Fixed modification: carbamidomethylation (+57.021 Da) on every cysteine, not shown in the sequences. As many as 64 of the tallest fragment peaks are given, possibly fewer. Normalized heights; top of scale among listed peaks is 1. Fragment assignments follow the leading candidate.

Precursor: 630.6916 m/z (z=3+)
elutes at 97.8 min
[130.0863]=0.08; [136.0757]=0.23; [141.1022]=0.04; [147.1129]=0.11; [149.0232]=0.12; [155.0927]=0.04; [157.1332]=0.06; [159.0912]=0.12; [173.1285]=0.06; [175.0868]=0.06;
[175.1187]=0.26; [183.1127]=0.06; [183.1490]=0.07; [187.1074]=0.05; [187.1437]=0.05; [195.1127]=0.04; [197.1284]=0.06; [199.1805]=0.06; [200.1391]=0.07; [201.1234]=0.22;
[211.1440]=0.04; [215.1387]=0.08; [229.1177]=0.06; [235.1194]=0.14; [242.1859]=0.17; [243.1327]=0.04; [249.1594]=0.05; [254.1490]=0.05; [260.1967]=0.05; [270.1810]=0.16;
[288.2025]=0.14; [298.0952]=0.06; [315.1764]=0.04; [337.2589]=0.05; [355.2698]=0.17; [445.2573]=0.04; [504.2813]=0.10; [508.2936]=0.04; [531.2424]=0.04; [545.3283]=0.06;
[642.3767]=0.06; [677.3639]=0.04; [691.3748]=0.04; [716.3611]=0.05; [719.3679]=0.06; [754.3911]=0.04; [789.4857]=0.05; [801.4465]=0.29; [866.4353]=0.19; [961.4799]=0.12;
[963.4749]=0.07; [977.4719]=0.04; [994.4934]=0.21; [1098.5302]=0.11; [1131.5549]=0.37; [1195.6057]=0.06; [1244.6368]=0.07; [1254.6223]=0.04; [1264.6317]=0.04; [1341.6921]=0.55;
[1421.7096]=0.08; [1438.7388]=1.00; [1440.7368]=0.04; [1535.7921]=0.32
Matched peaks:
* 175.12 = y1 +R
* 504.28 = y4 +TLD
* 719.37 = y6 +SQ
* 866.44 = y7 +F
* 994.49 = y8 +Q
* 1131.55 = y9 +H
* 1244.64 = y10 +I
* 1341.69 = y11 +P
* 1438.74 = y12 +P
* 1535.79 = y13 +P
* 242.19 = b2 +LK
* 355.27 = b3 +I
* 977.47 = y8-NH3
* 1421.71 = y12-NH3
* 337.26 = b3-H2O
* 183.15 = IP-CO internal
* 187.14 = TL-CO internal
* 195.11 = PP internal
* 197.13 = TL-H2O internal
* 201.12 = LD-CO internal
* 211.14 = IP internal
* 215.14 = TL internal
* 229.12 = LD internal
* 445.26 = PPIH internal
Candidate: LKIPPPIHQFSQTLDR, probability 99%
Modifications: none
Precursor error: +0.3 ppm
Share of listed intensity explained: 58%
Cleavages seen: 11 of 15

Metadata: Species: Schistosoma mansoni. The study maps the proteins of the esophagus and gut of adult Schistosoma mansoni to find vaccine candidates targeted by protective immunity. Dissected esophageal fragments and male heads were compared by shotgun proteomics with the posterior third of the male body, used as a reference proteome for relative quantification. Sample conditions: material: male posterior third (back end); time: adult, 45 days after mouse infection; sex: male. Digest: trypsin.